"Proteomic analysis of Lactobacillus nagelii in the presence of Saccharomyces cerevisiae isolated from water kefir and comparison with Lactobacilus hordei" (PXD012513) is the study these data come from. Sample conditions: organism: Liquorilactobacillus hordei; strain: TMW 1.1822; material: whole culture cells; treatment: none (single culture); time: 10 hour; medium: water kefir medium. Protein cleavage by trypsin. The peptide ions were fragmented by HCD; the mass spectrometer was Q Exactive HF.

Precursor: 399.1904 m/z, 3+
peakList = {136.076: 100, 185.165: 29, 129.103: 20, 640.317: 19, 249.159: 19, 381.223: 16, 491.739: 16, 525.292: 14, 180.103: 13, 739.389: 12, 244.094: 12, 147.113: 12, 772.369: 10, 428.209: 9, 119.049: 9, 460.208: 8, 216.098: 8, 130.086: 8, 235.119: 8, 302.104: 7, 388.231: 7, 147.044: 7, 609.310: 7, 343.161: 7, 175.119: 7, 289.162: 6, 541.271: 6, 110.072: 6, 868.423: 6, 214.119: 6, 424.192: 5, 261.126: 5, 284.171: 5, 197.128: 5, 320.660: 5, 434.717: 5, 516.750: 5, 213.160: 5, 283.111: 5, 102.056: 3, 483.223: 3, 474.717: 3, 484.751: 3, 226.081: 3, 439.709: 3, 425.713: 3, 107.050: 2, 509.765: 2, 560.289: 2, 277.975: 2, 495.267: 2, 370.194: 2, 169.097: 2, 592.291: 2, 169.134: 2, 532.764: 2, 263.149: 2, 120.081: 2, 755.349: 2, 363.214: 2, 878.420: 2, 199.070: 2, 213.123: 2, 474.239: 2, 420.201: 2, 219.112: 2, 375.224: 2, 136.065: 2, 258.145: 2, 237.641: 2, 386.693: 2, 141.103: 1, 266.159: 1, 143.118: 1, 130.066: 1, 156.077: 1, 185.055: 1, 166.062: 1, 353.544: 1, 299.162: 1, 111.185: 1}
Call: YLM[Oxidation]YNNPHK (99%)
Mods: oxidation on M3 | Monoisotopic mass: 1194.5492 Da | Error: +0.2 ppm | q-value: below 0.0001 | Source protein: Beta-1,6-galactofuranosyltransferase (BSQ49_04365, A0A3S6QNG2) | Protein positions: 247-255
Identified fragments:
110.072,imm. H
129.103,y1-H2O
130.086,y1-NH3
136.076,imm. Y
147.113,y1
249.159,a2
266.159,y2-H2O
284.171,y2
363.214,y3-H2O
381.223,y3
386.693,y6++
424.192,b3
428.209,y7-CH4SO++
460.208,y7++
484.751,y8-CH4SO++
495.267,y4
516.750,y8++
609.310,y5
755.349,y6-NH3
772.369,y6
Probable co-eluting peptide: IVNEVDHVNR, 3+, precursor 398.88. Ions: y1 175.119, b2 213.160, y2 289.162, y3 388.231, y4 525.292, y5 640.317, y6 739.389, y7 868.423